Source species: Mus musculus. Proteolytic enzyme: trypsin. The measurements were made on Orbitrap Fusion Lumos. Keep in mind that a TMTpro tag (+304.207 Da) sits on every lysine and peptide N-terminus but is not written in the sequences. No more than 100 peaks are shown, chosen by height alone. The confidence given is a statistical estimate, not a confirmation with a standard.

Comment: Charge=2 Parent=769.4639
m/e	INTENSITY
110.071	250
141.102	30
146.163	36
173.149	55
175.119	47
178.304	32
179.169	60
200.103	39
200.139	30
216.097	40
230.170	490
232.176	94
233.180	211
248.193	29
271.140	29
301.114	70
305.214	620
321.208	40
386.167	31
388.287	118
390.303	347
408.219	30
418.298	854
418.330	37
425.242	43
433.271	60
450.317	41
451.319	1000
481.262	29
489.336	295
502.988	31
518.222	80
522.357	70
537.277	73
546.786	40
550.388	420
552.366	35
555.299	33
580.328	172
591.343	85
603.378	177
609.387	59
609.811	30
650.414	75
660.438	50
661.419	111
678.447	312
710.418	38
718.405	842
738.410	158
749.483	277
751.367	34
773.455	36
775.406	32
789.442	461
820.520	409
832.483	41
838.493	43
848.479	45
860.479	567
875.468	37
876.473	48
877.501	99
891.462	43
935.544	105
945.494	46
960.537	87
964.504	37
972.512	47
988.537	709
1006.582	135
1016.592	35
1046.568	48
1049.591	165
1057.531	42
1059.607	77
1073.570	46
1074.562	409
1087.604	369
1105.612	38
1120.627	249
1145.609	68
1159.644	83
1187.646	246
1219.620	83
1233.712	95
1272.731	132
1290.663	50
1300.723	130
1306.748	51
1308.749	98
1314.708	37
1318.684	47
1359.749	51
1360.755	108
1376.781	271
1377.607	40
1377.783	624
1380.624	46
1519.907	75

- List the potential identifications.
  LANDAAQVK (0.99)

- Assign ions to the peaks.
  200.103 AQ internal; 271.140 AAQ internal; 301.114 AND internal; 305.214 cleaved tag; 386.167 DAAQ internal; 390.303 a1; 418.298 b1; 451.319 y1; 489.336 b2; 550.388 y2; 603.378 b3; 660.438 y3-H2O; 661.419 y3-NH3; 678.447 y3; 718.405 b4; 749.483 y4; 789.442 b5; 820.520 y5; 832.483 a6; 860.479 b6; 935.544 y6; 960.537 a7; 988.537 b7; 1049.591 y7; 1059.607 a8; 1087.604 b8; 1120.627 y8